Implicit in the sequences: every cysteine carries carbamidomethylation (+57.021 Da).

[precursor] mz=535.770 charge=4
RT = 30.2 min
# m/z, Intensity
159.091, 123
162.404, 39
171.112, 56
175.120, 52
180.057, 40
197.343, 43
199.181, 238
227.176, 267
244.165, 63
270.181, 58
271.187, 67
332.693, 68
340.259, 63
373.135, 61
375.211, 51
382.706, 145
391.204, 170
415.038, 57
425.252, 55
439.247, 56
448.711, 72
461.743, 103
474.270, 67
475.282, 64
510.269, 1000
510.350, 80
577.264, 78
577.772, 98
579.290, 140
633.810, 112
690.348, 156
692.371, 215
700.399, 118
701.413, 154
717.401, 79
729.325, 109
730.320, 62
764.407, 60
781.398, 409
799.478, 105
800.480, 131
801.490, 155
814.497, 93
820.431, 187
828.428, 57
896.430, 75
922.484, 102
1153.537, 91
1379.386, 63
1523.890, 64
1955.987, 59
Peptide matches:
* ALHGEALQWDPPDVHGIER: 0.90
Modifications: none
Source protein: ATP-binding protein (FEAC_07720, A0A0D8FVM5)
Protein positions: 356-374
What each peak is:
ion	m/z
immonium W	159.091
int GI	171.112
y1	175.120
y8 2+	461.743
y4	474.270
y9 2+	510.269
b6	579.290
y18 3+	690.348
b7	692.371
y13 2+	781.398
b8	820.431
y8	922.484

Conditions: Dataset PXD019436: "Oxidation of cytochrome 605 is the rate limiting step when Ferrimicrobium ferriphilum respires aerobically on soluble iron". Sample origin: Ferrimicrobium acidiphilum DSM 19497. The sample: strain: DSM 19497; material: cells. Digestion enzyme: trypsin. Instrument and fragmentation method: Orbitrap Fusion, HCD.